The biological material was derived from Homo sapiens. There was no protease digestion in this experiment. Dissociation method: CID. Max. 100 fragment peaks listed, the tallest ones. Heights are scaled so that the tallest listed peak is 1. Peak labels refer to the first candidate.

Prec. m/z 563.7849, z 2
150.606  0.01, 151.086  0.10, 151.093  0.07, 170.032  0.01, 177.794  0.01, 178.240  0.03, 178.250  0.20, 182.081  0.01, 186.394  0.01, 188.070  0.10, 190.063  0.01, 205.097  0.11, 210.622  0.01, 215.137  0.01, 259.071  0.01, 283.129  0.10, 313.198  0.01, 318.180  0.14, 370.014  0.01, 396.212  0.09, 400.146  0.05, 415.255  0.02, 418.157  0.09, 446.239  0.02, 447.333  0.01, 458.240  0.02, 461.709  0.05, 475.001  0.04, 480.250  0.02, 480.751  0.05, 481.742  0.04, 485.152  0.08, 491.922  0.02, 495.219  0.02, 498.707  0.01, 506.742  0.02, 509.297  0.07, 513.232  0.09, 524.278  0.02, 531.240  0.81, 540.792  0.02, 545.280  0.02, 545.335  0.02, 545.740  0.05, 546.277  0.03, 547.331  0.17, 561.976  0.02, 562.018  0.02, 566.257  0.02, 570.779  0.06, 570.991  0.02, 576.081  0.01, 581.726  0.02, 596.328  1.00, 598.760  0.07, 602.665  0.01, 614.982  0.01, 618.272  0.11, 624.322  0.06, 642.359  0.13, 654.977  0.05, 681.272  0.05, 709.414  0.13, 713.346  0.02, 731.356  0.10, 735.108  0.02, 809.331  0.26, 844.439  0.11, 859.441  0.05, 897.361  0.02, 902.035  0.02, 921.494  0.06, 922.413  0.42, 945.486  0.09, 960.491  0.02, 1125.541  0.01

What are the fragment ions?
596.328 y5; 531.240 b6; 709.414 y6; 844.439 b9; 618.272 b7; 731.356 b8; 283.129 y2; 513.232 b6-H2O; 418.157 b5; 396.212 y3; 945.486 b10; 509.297 y4; 400.146 b5-H2O; 415.255 internal-SLLT; 713.346 b8-H2O; 215.137 internal-LT; 182.081 y1

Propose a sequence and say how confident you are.
SSDGAISLLTY
Chance of being right: 0.99

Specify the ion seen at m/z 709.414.
Peak at m/z 709.414, assigned y6: the last 6 residues (ISLLTY), charge 1+.